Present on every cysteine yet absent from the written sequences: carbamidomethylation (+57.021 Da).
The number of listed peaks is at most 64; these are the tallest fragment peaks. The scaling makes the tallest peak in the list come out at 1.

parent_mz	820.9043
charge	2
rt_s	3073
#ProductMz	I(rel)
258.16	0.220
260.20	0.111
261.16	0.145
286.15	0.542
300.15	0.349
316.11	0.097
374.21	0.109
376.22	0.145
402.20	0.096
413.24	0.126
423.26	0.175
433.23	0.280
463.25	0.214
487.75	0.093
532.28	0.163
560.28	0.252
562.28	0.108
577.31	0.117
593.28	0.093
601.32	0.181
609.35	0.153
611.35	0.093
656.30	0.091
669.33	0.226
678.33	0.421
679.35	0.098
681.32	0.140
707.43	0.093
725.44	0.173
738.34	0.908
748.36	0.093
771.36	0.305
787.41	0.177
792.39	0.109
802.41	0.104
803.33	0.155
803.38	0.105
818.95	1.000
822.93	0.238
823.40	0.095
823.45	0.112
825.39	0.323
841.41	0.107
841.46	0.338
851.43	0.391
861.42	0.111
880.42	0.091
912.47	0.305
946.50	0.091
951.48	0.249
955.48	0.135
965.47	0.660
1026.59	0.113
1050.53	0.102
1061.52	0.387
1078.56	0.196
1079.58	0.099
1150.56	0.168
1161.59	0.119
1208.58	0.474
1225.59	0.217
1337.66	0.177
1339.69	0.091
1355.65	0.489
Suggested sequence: VWFFSNNHWYLK [99%]
PTMs: none
Elemental formula: C83H105N19O17
Matched intensity: 30%
Backbone bonds with an ion: 8 of 11
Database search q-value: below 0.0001
Order not fixed by the main ion series: N6-H8, L11-K12
Peak assignments:
a2	258.16
y2	260.20
b2	286.15
y3	423.26
b3	433.23
y7²⁺	487.75
b4-H2O	562.28
y4	609.35
y10-H2O²⁺	669.33
y10²⁺	678.33
y11²⁺	771.36
y8	1061.52
y9	1208.58
y10-H2O	1337.66
y10	1355.65

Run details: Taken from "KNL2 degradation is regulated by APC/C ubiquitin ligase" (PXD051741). This sample is of Arabidopsis thaliana origin. Sample conditions: extract: IgG bead affinity purification, in-gel tryptic digest. Peptides were produced with trypsin as the protease. The mass spectrometer was maXis.